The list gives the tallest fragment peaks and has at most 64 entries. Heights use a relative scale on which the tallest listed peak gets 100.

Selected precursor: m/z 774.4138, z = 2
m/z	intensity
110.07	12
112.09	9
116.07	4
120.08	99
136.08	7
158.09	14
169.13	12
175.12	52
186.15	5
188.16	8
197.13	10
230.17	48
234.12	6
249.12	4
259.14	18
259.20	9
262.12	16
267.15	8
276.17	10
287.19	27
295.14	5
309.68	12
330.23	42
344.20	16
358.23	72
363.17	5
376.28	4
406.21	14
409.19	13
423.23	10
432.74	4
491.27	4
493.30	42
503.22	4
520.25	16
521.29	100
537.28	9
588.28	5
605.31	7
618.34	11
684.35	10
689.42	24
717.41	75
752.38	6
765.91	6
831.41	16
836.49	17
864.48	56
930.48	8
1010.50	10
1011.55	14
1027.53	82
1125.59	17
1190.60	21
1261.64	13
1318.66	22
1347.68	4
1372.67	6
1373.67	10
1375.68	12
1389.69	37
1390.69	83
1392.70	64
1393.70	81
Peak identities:
175.12 y1+ +R
276.17 y2+ +T
423.23 y3+ +F
537.28 y4+ +N
684.35 y5+ +F
831.41 y6+ +F
930.48 y7+ +V
1027.53 y8+ +P
1190.60 y9+ +Y
1261.64 y10+ +A
287.19 b1+ +[TMT6plex]-G
358.23 b2+ +A
521.29 b3+ +Y
618.34 b4+ +P
717.41 b5+ +V
864.48 b6+ +F
1011.55 b7+ +F
1125.59 b8+ +N
158.09 y1-NH3+
259.14 y2-NH3+
406.21 y3-NH3+
520.25 y4-NH3+
1010.50 y8-NH3+
259.20 a1+
330.23 a2+
493.30 a3+
689.42 a5+
836.49 a6+
765.91 parent-NH3++
169.13 int PV-CO
197.13 int PV
234.12 int FN-CO
249.12 int FT
262.12 int FN
267.15 int FF-CO
295.14 int FF
344.20 int PVF
363.17 int NFT
409.19 int FFN
491.27 int PVFF
605.31 int PVFFN
752.38 int PVFFNF
112.09 imm. R-NH3
120.08 imm. F
136.08 imm. Y
230.17 cleaved tag
Sequences that fit: {"[TMT6plex]-GAYPVFFNFTR": 0.99}
Modified residues: a TMT 6/10/11-plex tag on the N-terminus
Chemical formula: C73[13C]4H107N16[15N]O17
Monoisotopic mass: 1546.8135 Da
Cleavages seen: 10 of 10
Protein match: Cytochrome P450 2F2 (Cyp2f2, P33267)
Protein's organism: Mus musculus
Precursor neutral mass: 1546.813 Da
Residues the ladder does not order: none

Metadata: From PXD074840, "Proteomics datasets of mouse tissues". This sample is of Mus musculus origin. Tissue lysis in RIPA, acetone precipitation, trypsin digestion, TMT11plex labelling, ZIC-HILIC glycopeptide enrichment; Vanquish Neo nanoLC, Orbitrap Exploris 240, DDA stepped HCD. Sample details: strain: C57BL/6N; sex: male and female mixed in TMT set. Digestion of the proteins employed trypsin. Spectra from Orbitrap Exploris 240, fragmentation method HCD.